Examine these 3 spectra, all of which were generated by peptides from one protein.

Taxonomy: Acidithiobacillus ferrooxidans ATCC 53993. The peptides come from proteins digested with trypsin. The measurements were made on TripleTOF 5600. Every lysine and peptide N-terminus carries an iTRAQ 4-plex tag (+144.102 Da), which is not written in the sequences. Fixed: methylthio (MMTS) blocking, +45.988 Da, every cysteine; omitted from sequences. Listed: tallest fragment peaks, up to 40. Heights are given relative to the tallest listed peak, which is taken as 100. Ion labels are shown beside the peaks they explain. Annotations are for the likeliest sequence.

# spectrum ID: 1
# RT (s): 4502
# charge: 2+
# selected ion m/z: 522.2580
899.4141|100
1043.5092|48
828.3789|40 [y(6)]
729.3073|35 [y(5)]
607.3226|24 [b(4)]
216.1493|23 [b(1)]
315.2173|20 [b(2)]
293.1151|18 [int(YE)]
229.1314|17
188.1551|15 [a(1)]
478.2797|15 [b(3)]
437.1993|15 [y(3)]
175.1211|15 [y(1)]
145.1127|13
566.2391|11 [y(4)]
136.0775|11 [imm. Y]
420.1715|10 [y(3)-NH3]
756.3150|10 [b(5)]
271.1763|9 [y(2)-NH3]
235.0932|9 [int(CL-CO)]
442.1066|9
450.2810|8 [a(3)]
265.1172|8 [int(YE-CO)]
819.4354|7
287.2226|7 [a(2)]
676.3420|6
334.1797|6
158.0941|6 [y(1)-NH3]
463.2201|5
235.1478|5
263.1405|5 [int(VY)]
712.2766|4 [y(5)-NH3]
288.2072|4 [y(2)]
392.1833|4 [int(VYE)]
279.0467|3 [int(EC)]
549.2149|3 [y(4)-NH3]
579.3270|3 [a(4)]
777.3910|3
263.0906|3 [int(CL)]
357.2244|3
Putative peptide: AVYECLR (prob. 0.99)

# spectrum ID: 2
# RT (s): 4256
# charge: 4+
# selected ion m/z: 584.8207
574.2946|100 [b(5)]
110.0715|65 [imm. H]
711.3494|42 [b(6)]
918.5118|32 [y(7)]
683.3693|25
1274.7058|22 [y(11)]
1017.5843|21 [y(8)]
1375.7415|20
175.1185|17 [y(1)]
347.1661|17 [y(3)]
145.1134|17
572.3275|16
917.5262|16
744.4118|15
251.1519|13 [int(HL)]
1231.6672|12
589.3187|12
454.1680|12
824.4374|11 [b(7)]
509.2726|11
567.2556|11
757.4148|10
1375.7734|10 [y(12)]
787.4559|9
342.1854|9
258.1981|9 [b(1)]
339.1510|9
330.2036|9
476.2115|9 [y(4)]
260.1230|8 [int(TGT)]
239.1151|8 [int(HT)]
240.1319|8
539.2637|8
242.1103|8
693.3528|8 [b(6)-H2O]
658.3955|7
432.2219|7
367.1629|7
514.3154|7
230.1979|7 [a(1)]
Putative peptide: LSGGDHLHTGTVVGKLEGDR (prob. 0.99)

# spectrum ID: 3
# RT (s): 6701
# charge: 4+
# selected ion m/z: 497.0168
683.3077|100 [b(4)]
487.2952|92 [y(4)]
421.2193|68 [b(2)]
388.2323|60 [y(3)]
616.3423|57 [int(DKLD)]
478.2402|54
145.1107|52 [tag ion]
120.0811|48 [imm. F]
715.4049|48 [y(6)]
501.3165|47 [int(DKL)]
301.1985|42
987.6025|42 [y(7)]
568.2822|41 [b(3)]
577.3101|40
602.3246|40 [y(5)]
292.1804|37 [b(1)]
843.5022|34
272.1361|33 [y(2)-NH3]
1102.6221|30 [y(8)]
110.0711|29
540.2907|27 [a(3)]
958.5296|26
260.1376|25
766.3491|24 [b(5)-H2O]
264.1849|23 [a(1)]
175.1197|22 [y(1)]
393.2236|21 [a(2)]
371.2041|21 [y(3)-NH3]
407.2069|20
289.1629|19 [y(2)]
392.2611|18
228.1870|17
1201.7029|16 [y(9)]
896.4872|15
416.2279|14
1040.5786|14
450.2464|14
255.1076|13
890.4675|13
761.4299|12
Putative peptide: FEFDTVDKLDVVNR (prob. 0.99)

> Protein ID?
Ribulose bisphosphate carboxylase large chain 1 (cbbL1, P0C916).

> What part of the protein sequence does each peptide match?
AVYECLR (181-187), LSGGDHLHTGTVVGKLEGDR (313-332), FEFDTVDKLDVVNR (460-473).

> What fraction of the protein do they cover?
The coverage comes to 41 of 473 residues, or 9%.